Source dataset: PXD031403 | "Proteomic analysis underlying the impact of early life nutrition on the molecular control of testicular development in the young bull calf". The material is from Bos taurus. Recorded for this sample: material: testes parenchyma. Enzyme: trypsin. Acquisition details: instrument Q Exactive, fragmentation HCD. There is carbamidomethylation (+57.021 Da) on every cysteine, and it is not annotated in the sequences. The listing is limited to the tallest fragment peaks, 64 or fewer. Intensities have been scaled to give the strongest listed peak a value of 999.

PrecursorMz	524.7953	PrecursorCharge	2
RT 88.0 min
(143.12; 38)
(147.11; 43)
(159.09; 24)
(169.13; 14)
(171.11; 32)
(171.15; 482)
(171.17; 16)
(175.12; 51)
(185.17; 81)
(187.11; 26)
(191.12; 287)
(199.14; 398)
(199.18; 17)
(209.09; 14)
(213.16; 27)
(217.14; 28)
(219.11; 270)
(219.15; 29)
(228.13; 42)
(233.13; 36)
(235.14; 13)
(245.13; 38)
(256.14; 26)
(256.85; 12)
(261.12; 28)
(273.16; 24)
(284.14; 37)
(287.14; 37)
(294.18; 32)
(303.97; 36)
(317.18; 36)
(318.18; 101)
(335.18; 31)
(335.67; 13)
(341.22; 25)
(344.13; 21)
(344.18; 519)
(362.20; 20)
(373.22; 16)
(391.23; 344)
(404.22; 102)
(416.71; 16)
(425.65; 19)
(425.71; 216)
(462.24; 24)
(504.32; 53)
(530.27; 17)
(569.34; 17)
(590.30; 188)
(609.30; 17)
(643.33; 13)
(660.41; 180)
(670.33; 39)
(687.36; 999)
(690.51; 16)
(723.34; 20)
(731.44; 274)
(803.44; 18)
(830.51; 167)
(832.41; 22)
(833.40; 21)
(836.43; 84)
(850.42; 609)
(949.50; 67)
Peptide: VLLNFWEK, probability 90%
Chemical formula: C52H77N11O12
Precursor error: +0.7 ppm
Taxon: Bos taurus
Matched peaks: y1+ (147.11), imm. W (159.09), a2+ (185.17), b2+ (213.16), y3+ (462.24), y4+ (609.30), y6+ (836.43)
Likely interfering peptide: AFVAGVLPFK, charge 2, m/z 524.81; its peaks: b2+ (219.11), y2+ (294.18), b3+ (318.18), y3+ (391.23), y4+ (504.32), y6+ (660.41), y7+ (731.44), y8+ (830.51)